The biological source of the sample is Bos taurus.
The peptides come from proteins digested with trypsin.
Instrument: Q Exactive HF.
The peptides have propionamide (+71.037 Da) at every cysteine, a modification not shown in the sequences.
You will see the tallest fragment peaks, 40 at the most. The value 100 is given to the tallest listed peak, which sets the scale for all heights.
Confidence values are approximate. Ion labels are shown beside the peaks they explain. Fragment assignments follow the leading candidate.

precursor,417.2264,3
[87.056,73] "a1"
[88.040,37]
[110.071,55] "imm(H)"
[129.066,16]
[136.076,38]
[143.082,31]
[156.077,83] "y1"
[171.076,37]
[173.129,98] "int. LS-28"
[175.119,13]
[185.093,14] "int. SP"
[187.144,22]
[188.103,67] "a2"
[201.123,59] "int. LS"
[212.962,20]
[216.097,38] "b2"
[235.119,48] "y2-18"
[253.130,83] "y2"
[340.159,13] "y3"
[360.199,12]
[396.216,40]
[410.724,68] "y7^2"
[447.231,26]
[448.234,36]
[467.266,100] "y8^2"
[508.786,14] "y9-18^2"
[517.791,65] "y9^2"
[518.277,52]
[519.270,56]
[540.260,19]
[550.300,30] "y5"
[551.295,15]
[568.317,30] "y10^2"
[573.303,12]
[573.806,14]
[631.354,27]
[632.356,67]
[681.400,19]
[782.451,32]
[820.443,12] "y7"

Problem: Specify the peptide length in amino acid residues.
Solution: Length: 11 residues.

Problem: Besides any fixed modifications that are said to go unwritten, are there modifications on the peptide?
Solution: No, none.

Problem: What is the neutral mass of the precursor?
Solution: Take the m/z, subtract 1.00728, multiply what remains by 3, and you get 1248.657 Da.

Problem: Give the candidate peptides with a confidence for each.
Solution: NTTLNRPLSPH
Probability: 99%